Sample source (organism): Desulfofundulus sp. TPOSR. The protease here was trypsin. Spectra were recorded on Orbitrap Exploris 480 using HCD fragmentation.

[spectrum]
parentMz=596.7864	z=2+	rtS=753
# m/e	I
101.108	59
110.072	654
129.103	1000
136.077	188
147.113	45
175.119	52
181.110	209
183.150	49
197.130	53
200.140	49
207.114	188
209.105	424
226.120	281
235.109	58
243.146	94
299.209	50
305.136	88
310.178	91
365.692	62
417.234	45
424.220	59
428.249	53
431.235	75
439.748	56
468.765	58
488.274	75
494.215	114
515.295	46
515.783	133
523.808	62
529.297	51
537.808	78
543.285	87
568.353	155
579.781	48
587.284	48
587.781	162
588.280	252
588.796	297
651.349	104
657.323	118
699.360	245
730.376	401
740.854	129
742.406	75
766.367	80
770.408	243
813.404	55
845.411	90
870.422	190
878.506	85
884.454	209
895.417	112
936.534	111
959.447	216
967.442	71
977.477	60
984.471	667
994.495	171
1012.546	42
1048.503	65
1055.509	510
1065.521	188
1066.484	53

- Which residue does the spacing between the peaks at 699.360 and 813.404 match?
  The spacing of 114.044 matches asparagine (N), whose residue mass is 114.043.

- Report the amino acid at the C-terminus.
  It is arginine (R).

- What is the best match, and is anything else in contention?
  HANGNPWSGPR
Estimated confidence: secure

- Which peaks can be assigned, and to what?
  {"110.072": "imm(H)", "175.119": "y1", "181.110": "a2", "209.105": "b2", "305.136": "b3-H2O", "494.215": "b5", "587.781": "precursor-H2O++", "588.280": "precursor-NH3++", "699.360": "y6", "813.404": "y7", "870.422": "y8", "967.442": "y9-NH3", "984.471": "y9", "1055.509": "y10"}

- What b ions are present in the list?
  b2 and b5.

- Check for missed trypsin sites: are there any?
  No.